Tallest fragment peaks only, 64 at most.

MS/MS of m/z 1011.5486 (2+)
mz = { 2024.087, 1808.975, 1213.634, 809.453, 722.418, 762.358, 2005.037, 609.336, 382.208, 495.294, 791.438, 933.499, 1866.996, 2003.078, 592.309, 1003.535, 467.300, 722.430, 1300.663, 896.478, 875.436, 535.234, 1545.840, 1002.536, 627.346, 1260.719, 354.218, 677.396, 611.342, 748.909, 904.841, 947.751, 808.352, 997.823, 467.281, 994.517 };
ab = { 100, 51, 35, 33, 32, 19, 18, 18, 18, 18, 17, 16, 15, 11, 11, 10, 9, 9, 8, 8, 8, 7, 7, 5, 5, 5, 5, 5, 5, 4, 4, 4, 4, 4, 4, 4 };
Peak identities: b4 = 382.208 | a5 = 467.300 | b5 = 495.294 | y4 = 535.234 | b6-NH3 = 592.309 | b6 = 609.336 | b7 = 722.418 | y6 = 762.358 | b8-H2O = 791.438 | b8 = 809.453 | y7 = 875.436 | y16-NH3^2+ = 896.478 | y17^2+ = 933.499 | precursor-H2O^2+ = 1002.536 | y10 = 1213.634 | b12 = 1260.719 | y11 = 1300.663 | y16 = 1808.975
Potential peptides: {"(cam)-VGPALNLSPQLINLMNDR": "very likely, 90%"}
Modifications: carbamidomethylation on the N-terminus
Error: +4.9 ppm
Share of listed intensity explained: 59%

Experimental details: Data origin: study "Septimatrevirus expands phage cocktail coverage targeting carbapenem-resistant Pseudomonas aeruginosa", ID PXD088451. Cleaved with trypsin. Instrument | timsTOF HT.